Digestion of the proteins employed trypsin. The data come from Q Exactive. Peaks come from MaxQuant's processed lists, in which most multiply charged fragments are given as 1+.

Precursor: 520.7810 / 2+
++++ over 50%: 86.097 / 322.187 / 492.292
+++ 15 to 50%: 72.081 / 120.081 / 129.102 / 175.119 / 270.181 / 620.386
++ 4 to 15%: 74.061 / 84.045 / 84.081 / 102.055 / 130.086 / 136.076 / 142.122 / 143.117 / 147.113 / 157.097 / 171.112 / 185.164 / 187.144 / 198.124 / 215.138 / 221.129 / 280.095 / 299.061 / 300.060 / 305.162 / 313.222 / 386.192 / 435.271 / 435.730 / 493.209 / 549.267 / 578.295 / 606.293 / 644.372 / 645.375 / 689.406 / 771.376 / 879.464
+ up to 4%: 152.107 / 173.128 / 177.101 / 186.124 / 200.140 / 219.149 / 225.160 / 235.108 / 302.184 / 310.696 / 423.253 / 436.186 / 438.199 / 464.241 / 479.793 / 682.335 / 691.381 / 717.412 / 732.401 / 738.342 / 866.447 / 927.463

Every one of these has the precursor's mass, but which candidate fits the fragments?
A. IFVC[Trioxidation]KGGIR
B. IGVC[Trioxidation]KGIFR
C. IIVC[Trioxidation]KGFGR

Answer B: IGVC[Trioxidation]KGIFR.

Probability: 0.90
What each peak is:
72.081	V immonium
84.081	K-NH3 immonium
86.097	L/I immonium
120.081	F immonium
129.102	int(GV-CO)
143.117	a2
157.097	int(GV)
171.112	b2
175.119	y1
186.124	int(KG)
270.181	b3
280.095	int(C[Trioxidation]K)
302.184	y5-NH3++
305.162	y2-NH3
310.696	y5++
322.187	y2
386.192	y6++
435.271	y3
435.730	y7++
436.186	int(GVC[Trioxidation]K)
464.241	y8++
492.292	y4
549.267	b5
578.295	a6
606.293	b6
620.386	y5
771.376	y6
866.447	b8
927.463	y8